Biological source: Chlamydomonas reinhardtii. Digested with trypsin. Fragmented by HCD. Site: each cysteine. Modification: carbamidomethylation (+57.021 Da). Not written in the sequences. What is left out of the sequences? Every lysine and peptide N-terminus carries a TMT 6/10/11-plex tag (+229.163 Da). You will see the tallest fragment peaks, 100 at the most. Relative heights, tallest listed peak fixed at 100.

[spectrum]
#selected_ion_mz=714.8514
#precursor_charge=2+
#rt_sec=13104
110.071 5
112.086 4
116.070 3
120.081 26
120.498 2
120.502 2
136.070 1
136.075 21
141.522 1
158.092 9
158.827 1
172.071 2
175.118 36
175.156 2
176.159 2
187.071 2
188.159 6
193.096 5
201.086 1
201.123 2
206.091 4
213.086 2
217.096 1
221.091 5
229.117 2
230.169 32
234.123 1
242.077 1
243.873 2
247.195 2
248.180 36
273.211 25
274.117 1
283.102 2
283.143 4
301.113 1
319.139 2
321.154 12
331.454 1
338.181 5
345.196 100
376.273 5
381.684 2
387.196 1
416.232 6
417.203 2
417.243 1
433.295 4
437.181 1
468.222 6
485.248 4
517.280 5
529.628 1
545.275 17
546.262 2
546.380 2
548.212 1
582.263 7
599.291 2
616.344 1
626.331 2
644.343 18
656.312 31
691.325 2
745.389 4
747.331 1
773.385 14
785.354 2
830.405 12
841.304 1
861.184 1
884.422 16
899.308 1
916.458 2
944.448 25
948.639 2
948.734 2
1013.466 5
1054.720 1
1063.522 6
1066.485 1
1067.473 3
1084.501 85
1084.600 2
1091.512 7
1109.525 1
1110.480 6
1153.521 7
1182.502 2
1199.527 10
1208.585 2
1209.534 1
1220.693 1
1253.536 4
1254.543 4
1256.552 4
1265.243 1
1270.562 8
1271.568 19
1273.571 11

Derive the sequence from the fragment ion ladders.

Neutral mass 1427.688 Da (precursor m/z 714.8514, 2+).

In the y series, reading runs from the C-terminus and begins at water plus a proton (19.018):
y1 175.118: +156.100 = R
y2 338.181: +163.063 = Y
y3 485.248: +147.067 = F
y4 599.291: +114.043 = N
y5 656.312: +57.021 = G
y6 785.354: +129.042 = E
y7 884.422: +99.068 = V
y8 1013.466: +129.044 = E
y9 1084.501: +71.035 = A
From: last y ion; to: whole peptide (MH+); difference: 344.19 = possibly D, after taking off the terminal +229.16

For the b series, read from the N-terminus and start from a proton (1.007):
b1 345.196: +344.189 = possibly D, after taking off the terminal +229.16
b2 416.232: +71.036 = A
b3 545.275: +129.043 = E
b4 644.343: +99.068 = V
b5 773.385: +129.042 = E
b6 830.405: +57.020 = G
b7 944.448: +114.043 = N
b8 1091.512: +147.064 = F
Mass difference, last b ion to MH+ minus H2O: 319.17 = a gap that may be R + Y (this step gives no order)

These singly charged ions give only part of the sequence: (344.189 Da)AEVEGNFYR.

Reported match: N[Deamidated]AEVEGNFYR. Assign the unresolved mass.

Gap 344.189 -> [TMT6plex]-N[Deamidated] (344.190)
The whole peptide comes to 1427.688 Da, against 1427.688 measured.

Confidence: confident, 99%
Marked peaks: {"175.12": "y(1)", "338.18": "y(2)", "485.25": "y(3)", "599.29": "y(4)", "656.31": "y(5)", "785.35": "y(6)", "884.42": "y(7)", "1013.47": "y(8)", "1084.50": "y(9)", "345.20": "b(1)", "416.23": "b(2)", "545.28": "b(3)", "644.34": "b(4)", "773.39": "b(5)", "830.41": "b(6)", "944.45": "b(7)", "1091.51": "b(8)", "158.09": "y(1)-NH3", "321.15": "y(2)-NH3", "468.22": "y(3)-NH3", "582.26": "y(4)-NH3", "1066.49": "y(9)-H2O", "1067.47": "y(9)-NH3", "626.33": "b(4)-H2O", "517.28": "a(3)", "616.34": "a(4)", "745.39": "a(5)", "916.46": "a(7)", "1063.52": "a(8)", "172.07": "int GN", "187.07": "int EG", "201.09": "int AE", "201.12": "int EV-CO", "229.12": "int EV", "283.10": "int EGN-H2O", "301.11": "int EGN", "319.14": "int GNF", "112.09": "imm R-NH3", "120.08": "imm F", "136.08": "imm Y", "230.17": "whole tag"}